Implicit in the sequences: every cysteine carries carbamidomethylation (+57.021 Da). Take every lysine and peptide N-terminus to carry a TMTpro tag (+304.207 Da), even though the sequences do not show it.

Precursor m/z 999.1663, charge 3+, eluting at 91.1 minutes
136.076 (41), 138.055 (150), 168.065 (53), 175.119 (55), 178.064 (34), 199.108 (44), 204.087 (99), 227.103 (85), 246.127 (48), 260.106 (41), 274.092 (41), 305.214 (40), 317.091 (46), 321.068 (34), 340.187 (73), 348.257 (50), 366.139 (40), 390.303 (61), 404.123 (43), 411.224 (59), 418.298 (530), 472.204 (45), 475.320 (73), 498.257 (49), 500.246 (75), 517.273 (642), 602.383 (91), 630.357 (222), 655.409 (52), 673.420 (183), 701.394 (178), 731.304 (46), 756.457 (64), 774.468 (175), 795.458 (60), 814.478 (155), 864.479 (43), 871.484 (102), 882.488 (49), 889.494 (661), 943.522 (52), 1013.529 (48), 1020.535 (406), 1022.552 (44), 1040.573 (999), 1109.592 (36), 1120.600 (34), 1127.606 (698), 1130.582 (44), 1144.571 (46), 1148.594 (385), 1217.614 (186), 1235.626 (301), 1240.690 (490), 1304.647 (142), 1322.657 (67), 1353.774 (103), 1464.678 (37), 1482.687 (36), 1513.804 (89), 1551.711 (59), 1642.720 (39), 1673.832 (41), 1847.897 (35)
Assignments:
175.12 y1
199.11 internal PT
227.10 internal PE
260.11 internal MQ
305.21 tag ion
321.07 internal CC
340.19 internal PEL
390.30 a1
411.22 internal PELA
418.30 b1
472.20 internal PSATD
500.25 y5-NH3
517.27 y5
602.38 b3
630.36 y6
655.41 b4-H2O
673.42 b4
701.39 y7
756.46 b5-H2O
774.47 b5
814.48 y8
871.48 b6-H2O
889.49 b6
943.52 y9
1020.54 b7
1040.57 y10
1109.59 y11-H2O
1120.60 a8
1127.61 y11
1130.58 b8-H2O
1148.59 b8
1217.61 b9-H2O
1235.63 b9
1240.69 y12
1304.65 b10-H2O
1322.66 b10
1353.77 y13
1464.68 b11-H2O
1482.69 b11
1513.80 y14
1642.72 b12
1673.83 y15
1847.90 y17
Top hit: LPSATDMQSSCCILSPELALPTGSR
Match probability: 0.99
Alternative assignments: none found
Modified residues: only the fixed ones; Chemical formula: C119[13C]7H212N32[15N]2O43S3; Calculated monoisotopic mass: 2994.4785 Da; Precursor mass error: -0.5 ppm; Intensity explained: 87%; Cleavages seen: 20 of 24; Neutral mass: 2994.477 Da

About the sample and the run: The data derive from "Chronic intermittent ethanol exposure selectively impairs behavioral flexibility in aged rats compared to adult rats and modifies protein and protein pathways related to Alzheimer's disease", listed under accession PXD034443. The biological material was derived from Rattus norvegicus. The sample: material: hippocampus; time: aged (70 weeks old at start); tmt mix: ethanol gavage and water gavage rats; fraction: 17. Enzymatic digestion was performed using trypsin. Instrument | Q Exactive HF.